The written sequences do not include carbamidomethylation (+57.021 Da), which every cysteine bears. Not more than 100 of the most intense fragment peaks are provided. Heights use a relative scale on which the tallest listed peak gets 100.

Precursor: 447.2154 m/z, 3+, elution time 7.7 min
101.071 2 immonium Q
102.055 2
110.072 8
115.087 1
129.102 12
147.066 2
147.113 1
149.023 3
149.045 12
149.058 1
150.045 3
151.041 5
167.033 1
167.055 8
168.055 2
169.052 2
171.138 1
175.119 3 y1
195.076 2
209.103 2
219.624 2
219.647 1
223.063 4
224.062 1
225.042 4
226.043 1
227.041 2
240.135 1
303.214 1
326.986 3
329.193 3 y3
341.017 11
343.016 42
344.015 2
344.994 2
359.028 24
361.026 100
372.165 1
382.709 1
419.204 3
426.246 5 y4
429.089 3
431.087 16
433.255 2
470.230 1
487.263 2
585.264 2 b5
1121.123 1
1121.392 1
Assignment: RPTDDSNQPPGR (high, 90%)
PTMs: none | Chemical formula: C53H86N20O21 | Intensity explained: 5% | Protein: Disco-interacting protein 2 homolog C (DIP2C, Q9Y2E4) | Location: 664-675 | Precursor neutral mass: 1338.624 Da | Order taken from the database: R1-D5, S6-Q8, P10-G11

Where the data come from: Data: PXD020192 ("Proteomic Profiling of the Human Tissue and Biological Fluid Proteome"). Sample origin: Homo sapiens. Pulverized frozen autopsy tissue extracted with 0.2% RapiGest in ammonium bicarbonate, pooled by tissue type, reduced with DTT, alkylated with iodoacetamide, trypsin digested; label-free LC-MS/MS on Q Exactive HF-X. Proteins were subjected to digestion with trypsin. Fragmentation mode: HCD.